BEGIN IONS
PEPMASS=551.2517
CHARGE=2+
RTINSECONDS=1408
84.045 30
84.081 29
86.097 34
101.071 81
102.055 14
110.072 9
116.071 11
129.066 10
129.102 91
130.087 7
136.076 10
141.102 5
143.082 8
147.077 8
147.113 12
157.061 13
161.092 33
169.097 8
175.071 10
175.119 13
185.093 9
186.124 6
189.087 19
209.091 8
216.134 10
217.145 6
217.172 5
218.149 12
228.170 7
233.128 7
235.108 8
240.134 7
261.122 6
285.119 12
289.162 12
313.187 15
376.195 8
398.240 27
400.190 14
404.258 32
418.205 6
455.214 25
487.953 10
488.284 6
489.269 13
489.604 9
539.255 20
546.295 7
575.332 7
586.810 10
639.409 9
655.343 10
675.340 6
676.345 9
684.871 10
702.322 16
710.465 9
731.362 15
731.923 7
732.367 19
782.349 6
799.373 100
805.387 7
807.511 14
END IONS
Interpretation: SSQPYYNSR
ID confidence: 99%
PTMs: none
Chemical formula: C47H68N14O17
Bonds covered: 6 of 8
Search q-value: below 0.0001
From protein: Caprin-1 (Caprin1, Q60865)
Position in protein: 598-606
Organism: Mus musculus
Order taken from the database: N7-S8
Peak assignments:
mz,ion
84.05,immonium Q-NH3
101.07,immonium Q
136.08,immonium Y
147.08,a2
157.06,b2-H2O
175.07,b2
175.12,y1
285.12,b3-H2O
376.20,y3
455.21,y7-H2O(2+)
539.26,y4
702.32,y5
782.35,y6-NH3
799.37,y6

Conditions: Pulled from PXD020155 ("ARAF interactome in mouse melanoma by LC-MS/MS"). The sample derives from Mus musculus. Experimental condition: strain: NRAS-mutated mouse melanoma cells; material: cultured melanoma cells; medium: HAM F-12 with 10% fetal bovine serum; extract: anti-ARAF immunoprecipitation, on-bead tryptic digest. The proteins had been digested by trypsin. Run on Q Exactive HF-X, fragmented with HCD.